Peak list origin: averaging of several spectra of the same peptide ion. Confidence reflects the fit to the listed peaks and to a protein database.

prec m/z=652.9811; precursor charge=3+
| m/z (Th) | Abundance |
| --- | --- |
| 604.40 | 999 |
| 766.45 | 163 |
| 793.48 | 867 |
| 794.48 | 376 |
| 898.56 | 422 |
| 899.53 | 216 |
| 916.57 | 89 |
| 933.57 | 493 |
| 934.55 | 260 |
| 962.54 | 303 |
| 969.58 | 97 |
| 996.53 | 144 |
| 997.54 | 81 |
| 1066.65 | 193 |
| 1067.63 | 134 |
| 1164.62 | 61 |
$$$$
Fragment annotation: 604.40: y6 | 996.53: y9 +PKS[Phospho] | 1164.62: y11 +PA | 793.48: b8 | 898.56: y9-H3PO4 | 969.58: y10-H3PO4 | 1066.65: y11-H3PO4 | 794.48: b8 iso1 | 997.54: y9 iso1
Proposed peptide: ARDPNAPAPAPKS[Phospho]PSSTGR
Probability: 0.85
Explained intensity: 66%

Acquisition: Sample: Zea mays. Fragment ions were generated by HCD. Fragments were measured at unit resolution, so match them within 0.5 m/z.